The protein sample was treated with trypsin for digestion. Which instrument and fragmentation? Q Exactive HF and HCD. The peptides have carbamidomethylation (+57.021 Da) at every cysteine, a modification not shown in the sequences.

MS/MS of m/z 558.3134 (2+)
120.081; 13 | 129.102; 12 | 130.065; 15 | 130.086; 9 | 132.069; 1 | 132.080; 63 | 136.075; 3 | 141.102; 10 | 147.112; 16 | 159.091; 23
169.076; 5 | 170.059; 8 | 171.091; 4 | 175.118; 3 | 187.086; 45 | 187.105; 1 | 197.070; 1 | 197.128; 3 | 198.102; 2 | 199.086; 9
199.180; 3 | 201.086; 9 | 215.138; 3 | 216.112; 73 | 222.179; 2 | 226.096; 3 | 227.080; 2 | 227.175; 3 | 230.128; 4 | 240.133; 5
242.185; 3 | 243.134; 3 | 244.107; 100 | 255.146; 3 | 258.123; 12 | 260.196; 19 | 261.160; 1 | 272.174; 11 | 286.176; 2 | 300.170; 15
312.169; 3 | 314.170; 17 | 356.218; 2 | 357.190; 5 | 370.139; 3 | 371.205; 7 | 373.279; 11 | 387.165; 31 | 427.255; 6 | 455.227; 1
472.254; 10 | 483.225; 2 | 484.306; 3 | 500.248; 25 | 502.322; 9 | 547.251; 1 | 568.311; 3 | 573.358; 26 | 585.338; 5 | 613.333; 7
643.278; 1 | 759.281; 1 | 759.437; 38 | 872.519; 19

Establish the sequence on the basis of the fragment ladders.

Neutral precursor mass: 1114.612 Da, from m/z 558.3134 at charge 2+.

From the C-terminus, the y series, with water plus one proton (19.018) as its origin:
y1 147.112: +128.094 = K
y2 260.196: +113.084 = L/I
y3 373.279: +113.083 = L/I
y4 502.322: +129.043 = E
y5 573.358: +71.036 = A
y6 759.437: +186.079 = W
y7 872.519: +113.082 = L/I
Whole peptide (MH+) minus the last y ion: 243.10 = a gap that may be D + Q, or E + N, or G + W (this step gives no order)

Start at 1.007 (a proton) and follow the b series from the N-terminus:
b2 244.107: +243.100 = a gap that may be D + Q, or E + N, or G + W (this step gives no order)
b3 357.190: +113.083 = L/I

That gives (243.100 Da)LWAELLK; these steps do not settle the rest. L = Leu or Ile.

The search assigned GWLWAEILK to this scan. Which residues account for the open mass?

243.100 Da is GW, whose residues add up to 243.101.
Its calculated mass is 1114.618 Da, and the precursor gives 1114.612.

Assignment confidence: 0.99
Labelled peaks: 147.112 -> y1; 260.196 -> y2; 373.279 -> y3; 502.322 -> y4; 573.358 -> y5; 759.437 -> y6; 872.519 -> y7; 244.107 -> b2; 357.190 -> b3; 129.102 -> y1-H2O; 130.086 -> y1-NH3; 242.185 -> y2-H2O; 484.306 -> y4-H2O; 226.096 -> b2-H2O; 216.112 -> a2; 199.180 -> int. IL-CO; 201.086 -> int. AE; 215.138 -> int. EI-CO; 227.175 -> int. IL; 230.128 -> int. WA-CO; 243.134 -> int. EI; 258.123 -> int. WA; 272.174 -> int. WL-CO; 300.170 -> int. WL; 314.170 -> int. AEI; 356.218 -> int. EIL; 371.205 -> int. LWA; 387.165 -> int. WAE; 427.255 -> int. AEIL; 500.248 -> int. LWAE; 159.091 -> imm. W